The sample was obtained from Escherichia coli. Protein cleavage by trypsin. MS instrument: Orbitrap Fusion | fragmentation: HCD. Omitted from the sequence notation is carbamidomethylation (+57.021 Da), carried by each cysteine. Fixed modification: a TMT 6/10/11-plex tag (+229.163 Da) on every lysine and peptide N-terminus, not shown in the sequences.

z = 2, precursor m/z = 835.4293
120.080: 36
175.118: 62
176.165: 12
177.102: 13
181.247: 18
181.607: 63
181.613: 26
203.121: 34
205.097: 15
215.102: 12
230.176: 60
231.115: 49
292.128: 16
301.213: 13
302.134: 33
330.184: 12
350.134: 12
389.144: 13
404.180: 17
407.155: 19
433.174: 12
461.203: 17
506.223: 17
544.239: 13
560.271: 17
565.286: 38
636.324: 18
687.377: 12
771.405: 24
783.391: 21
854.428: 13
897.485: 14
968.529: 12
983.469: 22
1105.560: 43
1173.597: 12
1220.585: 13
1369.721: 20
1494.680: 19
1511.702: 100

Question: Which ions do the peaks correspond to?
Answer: 175.118 -> y1, 1105.560 -> y10, 565.286 -> b3, 120.080 -> imm. F, 983.469 -> b7, 783.391 -> b5, 636.324 -> b4, 1220.585 -> y11, 854.428 -> b6, 350.134 -> internal YDA, 687.377 -> y6

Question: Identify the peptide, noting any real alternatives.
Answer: GYDAFAEQALAER [99%]

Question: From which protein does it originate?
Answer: Replication restart protein PriA (priA, P17888), residues 613 to 625.